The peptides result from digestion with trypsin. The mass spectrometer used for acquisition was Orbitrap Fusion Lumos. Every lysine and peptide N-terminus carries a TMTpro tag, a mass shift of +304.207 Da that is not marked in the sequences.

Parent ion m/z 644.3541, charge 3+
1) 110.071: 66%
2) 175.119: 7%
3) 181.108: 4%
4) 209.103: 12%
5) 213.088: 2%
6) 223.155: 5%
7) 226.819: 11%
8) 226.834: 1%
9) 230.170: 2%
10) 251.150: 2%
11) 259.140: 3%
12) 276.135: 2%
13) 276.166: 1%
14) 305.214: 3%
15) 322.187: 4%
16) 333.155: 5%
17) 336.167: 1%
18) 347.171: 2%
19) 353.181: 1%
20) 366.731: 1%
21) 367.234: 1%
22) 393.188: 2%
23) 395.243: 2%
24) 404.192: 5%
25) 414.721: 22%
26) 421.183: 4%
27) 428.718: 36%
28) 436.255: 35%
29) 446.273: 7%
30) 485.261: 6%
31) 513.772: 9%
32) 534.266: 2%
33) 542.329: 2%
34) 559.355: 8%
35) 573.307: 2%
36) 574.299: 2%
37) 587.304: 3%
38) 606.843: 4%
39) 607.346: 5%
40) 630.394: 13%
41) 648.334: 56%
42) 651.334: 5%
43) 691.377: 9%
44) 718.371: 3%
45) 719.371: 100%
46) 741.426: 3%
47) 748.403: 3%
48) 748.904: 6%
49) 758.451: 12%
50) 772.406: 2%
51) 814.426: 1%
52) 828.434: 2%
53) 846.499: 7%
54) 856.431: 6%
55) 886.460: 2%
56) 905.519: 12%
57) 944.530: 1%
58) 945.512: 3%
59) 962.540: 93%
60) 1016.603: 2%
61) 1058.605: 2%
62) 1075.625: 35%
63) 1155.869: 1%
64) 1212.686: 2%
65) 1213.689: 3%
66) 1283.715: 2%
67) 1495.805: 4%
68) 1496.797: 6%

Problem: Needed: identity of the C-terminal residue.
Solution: It is arginine (R).

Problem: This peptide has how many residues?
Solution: It contains 15 residues.

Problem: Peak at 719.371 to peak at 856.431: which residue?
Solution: The two peaks differ by 137.060; this matches histidine (H), residue mass 137.059.

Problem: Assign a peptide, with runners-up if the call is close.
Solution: MPDAHIGFQALGLTR - 0.99

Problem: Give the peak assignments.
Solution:
| m/z | ion |
|---|---|
| 175.12 | y1 |
| 276.17 | y2 |
| 446.27 | y4 |
| 559.36 | y5 |
| 630.39 | y6 |
| 758.45 | y7 |
| 905.52 | y8 |
| 962.54 | y9 |
| 1075.63 | y10 |
| 1212.69 | y11 |
| 606.84 | y11(2+) |
| 1283.72 | y12 |
| 1495.81 | y14 |
| 748.40 | y14(2+) |
| 436.26 | b1 |
| 648.33 | b3 |
| 719.37 | b4 |
| 856.43 | b5 |
| 428.72 | b5(2+) |
| 485.26 | b6(2+) |
| 513.77 | b7(2+) |
| 587.30 | b8(2+) |
| 651.33 | b9(2+) |
| 259.14 | y2-17 |
| 542.33 | y5-17 |
| 741.43 | y7-17 |
| 944.53 | y9-18 |
| 945.51 | y9-17 |
| 1058.61 | y10-17 |
| 691.38 | a4 |
| 828.43 | a5 |
| 181.11 | int. AH-28 |
| 209.10 | int. AH |
| 213.09 | int. PD |
| 223.16 | int. HI-28 |
| 251.15 | int. HI |
| 276.14 | int. FQ |
| 322.19 | int. AHI |
| 333.16 | int. GFQ |
| 347.17 | int. FQA |
| 404.19 | int. GFQA |
| 421.18 | int. PDAH |
| 534.27 | int. PDAHI |
| 110.07 | imm(H) |
| 305.21 | intact tag |
| 607.35 | y11(2+)+i |
| 1496.80 | y14+i |